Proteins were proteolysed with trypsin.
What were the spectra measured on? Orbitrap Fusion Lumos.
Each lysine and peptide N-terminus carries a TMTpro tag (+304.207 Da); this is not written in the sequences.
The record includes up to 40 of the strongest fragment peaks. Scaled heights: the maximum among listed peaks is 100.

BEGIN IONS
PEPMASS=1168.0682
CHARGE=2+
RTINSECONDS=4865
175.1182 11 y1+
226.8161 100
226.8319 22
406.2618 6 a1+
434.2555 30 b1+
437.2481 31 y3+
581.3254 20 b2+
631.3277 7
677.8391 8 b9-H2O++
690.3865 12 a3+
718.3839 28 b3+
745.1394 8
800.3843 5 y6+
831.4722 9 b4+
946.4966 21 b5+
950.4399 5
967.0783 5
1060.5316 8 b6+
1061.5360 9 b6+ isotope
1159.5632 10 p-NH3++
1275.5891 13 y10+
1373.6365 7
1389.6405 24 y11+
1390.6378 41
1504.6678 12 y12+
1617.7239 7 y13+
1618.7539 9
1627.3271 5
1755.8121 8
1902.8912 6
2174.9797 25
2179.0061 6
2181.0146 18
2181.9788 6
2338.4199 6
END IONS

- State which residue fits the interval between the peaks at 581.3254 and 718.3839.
  The gap equals 137.0585 and corresponds to histidine (H), which has a residue mass of 137.0589.

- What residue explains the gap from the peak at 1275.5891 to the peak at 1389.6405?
  The gap equals 114.0514 and corresponds to asparagine (N), which has a residue mass of 114.0429.

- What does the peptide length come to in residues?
  Residue count: 16.

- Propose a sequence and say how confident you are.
  EFHLDNPSQYFTDYVR - 99%

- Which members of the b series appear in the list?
  b1, b2, b3, b4, b5 and b6.